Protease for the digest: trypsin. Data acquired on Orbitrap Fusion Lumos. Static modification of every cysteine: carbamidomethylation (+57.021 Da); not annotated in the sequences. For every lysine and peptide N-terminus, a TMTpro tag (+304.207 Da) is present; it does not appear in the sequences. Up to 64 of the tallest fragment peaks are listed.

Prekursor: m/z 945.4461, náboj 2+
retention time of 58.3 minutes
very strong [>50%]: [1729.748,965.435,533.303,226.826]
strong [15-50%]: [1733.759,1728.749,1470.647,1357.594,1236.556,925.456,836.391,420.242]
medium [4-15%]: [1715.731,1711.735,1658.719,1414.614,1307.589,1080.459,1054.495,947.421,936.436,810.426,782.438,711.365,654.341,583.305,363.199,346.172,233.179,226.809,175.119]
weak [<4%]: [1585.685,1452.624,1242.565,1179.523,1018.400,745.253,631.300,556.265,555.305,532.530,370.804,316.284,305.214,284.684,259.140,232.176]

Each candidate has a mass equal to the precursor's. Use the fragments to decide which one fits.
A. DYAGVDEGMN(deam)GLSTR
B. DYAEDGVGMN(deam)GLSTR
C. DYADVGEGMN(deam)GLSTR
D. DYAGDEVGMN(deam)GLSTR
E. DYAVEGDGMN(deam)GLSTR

A, DYAGVDEGMN(deam)GLSTR. For the b and y ions, the match counts are 20 for A, 14 for B, 16 for C, 16 for D and 14 for E.

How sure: 99%
Fragment matches:
175.12 y1
259.14 y2-NH3
305.21 whole tag
346.17 y3-NH3
363.20 y3
420.24 b1
533.30 y5
555.31 a2
583.31 b2
631.30 y6-NH3
654.34 b3
711.37 b4
782.44 a5
810.43 b5
836.39 y8
925.46 b6
936.44 parent-H2O(2+)
947.42 y9-H2O
965.44 y9
1054.50 b7
1080.46 y10
1179.52 y11
1236.56 y12
1242.57 b9
1307.59 y13
1357.59 b10
1414.61 b11
1452.62 y14-H2O
1470.65 y14